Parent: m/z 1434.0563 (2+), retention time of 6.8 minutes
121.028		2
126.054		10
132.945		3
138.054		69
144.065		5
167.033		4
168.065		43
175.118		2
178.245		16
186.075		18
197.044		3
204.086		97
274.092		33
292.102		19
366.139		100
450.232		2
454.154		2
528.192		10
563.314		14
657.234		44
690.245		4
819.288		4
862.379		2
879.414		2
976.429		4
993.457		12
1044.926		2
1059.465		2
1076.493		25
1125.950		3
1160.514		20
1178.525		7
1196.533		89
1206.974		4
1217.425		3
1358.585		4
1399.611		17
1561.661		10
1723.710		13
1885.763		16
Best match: N[+1872.6505]NSDISSTR via the M+1 peak
Certainty: probable, 90%
Alternatives: none in contention
Mods: an N-glycan of composition HexNAc3Hex6NeuAc1 on N1; Intensity explained: 83%; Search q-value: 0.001; Protein: Immunoglobulin heavy constant mu (IGHM, P01871); Protein's organism: Homo sapiens; Residues whose order the peaks leave open: N2-D4, S6-T8
Assignments:
138.054 HexNAc fragment oxonium
144.065 HexNAc fragment oxonium
168.065 HexNAc-2H2O oxonium
175.118 y(1)
186.075 HexNAc-H2O oxonium
204.086 HexNAc oxonium
274.092 NeuAc-H2O oxonium
292.102 NeuAc oxonium
366.139 HexHexNAc oxonium
450.232 y(4)
528.192 Hex2HexNAc oxonium
563.314 y(5)
657.234 HexHexNAcNeuAc oxonium
862.379 y(8)-NH3
879.414 y(8)
993.457 Y0
1196.533 Y1
1399.611 Y2
1561.661 Y3
1723.710 Y4
1885.763 Y5

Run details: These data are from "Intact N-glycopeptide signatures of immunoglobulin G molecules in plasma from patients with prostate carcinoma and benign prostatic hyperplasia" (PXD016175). Material from Homo sapiens was analysed. Proteins were subjected to digestion with trypsin. Fragmentation: HCD; instrument: Orbitrap Fusion Lumos.